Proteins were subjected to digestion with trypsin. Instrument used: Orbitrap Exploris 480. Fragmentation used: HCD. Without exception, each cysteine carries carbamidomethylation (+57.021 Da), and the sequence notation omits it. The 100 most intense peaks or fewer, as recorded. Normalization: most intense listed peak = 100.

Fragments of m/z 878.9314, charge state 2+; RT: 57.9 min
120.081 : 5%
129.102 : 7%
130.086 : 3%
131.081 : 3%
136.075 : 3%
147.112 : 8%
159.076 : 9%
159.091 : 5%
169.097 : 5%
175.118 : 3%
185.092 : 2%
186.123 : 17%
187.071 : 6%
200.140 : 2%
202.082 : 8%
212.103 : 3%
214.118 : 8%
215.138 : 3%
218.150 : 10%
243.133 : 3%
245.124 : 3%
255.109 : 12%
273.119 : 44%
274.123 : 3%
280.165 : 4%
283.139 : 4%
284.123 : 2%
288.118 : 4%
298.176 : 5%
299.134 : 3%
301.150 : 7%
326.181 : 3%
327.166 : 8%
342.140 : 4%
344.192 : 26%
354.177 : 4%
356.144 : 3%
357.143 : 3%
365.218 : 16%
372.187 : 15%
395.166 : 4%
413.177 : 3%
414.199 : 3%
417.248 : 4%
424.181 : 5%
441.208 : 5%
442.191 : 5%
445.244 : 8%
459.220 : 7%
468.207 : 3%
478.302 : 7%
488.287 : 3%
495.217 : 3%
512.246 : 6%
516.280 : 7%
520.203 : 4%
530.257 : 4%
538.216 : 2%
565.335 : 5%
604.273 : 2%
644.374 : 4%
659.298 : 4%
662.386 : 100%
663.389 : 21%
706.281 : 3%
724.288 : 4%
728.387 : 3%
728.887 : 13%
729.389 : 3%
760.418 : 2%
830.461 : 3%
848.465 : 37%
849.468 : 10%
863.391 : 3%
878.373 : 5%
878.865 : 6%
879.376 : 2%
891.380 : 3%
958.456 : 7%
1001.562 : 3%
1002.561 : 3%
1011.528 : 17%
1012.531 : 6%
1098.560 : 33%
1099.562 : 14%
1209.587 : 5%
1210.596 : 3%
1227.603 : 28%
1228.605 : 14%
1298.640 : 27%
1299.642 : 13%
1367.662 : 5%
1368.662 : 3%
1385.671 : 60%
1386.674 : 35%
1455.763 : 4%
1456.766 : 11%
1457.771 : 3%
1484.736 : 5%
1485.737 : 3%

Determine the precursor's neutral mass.
Neutral mass: 1755.848 Da; formula: (m/z − 1.00728) × 2.

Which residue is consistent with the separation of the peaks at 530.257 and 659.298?
The gap equals 129.041 and corresponds to glutamate (E), which has a residue mass of 129.043.

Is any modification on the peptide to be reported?
None.

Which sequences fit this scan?
ASNVSAESYWPSLFAK [99%]

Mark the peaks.
m/z 120.081: Imm-F
m/z 129.102: y1-H2O+
m/z 130.086: y1-NH3+
m/z 131.081: a2+
m/z 136.075: Imm-Y
m/z 147.112: y1+
m/z 159.076: b2+
m/z 159.091: Imm-W
m/z 185.092: internal PS
m/z 186.123: internal NV-CO
m/z 200.140: y2-H2O+
m/z 202.082: internal SN
m/z 214.118: internal NV
m/z 218.150: y2+
m/z 245.124: a3+
m/z 255.109: b3-H2O+
m/z 273.119: b3+
m/z 274.123: b3+ isotope
m/z 280.165: internal PSL-H2O
m/z 283.139: internal SNV-H2O
m/z 288.118: internal SAE
m/z 298.176: internal PSL
m/z 301.150: internal SNV
m/z 344.192: a4+
m/z 354.177: b4-H2O+
m/z 365.218: y3+
m/z 372.187: b4+
m/z 441.208: b5-H2O+
m/z 442.191: b5-NH3+
m/z 445.244: internal PSLF
m/z 459.220: b5+
m/z 478.302: y4+
m/z 512.246: b6-H2O+
m/z 516.280: internal PSLFA
m/z 530.257: b6+
m/z 565.335: y5+
m/z 644.374: y6-H2O+
m/z 659.298: b7+
m/z 662.386: y6+
m/z 663.389: y6+ isotope
m/z 830.461: y7-H2O+
m/z 848.465: y7+
m/z 849.468: y7+ isotope
m/z 891.380: b9-H2O+
m/z 1011.528: y8+
m/z 1012.531: y8+ isotope
m/z 1098.560: y9+
m/z 1099.562: y9+ isotope
m/z 1209.587: y10-H2O+
m/z 1210.596: y10-H2O+ isotope
m/z 1227.603: y10+
m/z 1228.605: y10+ isotope
m/z 1298.640: y11+
m/z 1299.642: y11+ isotope
m/z 1367.662: y12-H2O+
m/z 1368.662: y12-H2O+ isotope
m/z 1385.671: y12+
m/z 1386.674: y12+ isotope
m/z 1484.736: y13+
m/z 1485.737: y13+ isotope

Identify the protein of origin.
60S acidic ribosomal protein P1 (GLYMA_06G135800, I1KB09, Glycine max), residues 33 to 48; it is shared, with other genes numbering 1.

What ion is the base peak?
Ion y6+ is the peak at m/z 662.386: the last 6 residues (PSLFAK), charge 1+.

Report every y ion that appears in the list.
y1, y2, y3, y4, y5, y6, y7, y8, y9, y10, y11, y12 and y13.